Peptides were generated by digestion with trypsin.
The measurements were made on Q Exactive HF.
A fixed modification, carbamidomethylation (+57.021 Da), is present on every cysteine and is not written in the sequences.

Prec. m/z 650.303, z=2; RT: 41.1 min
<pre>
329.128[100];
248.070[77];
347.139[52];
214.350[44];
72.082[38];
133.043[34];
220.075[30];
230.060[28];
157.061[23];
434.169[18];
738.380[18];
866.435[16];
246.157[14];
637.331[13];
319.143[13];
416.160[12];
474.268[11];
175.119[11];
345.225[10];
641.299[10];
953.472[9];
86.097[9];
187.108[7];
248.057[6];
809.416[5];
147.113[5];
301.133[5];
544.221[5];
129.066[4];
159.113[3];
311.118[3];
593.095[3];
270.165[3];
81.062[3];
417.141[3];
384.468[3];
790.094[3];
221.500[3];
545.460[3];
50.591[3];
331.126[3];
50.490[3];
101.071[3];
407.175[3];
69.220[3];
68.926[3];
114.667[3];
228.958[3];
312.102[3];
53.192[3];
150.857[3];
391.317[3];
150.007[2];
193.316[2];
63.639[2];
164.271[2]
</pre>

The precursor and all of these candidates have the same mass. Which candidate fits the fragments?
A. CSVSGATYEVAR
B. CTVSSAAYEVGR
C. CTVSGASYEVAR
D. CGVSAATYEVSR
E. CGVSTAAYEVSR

A

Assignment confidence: 0.99
Peaks accounted for:
- y1, 175.119
- y2, 246.157
- y3, 345.225
- y4, 474.268
- y5, 637.331
- y6, 738.380
- y7, 809.416
- y8, 866.435
- y9, 953.472
- b2, 248.070
- b3, 347.139
- b4, 434.169
- b2-H2O, 230.060
- b3-H2O, 329.128
- b4-H2O, 416.160
- b6-H2O, 544.221
- a1, 133.043
- a2, 220.075
- a3, 319.143
- parent-H2O^2, 641.299
- internal GA-CO, 101.071
- internal GA, 129.066
- internal SV-CO, 159.113
- internal SV, 187.108
- imm. V, 72.082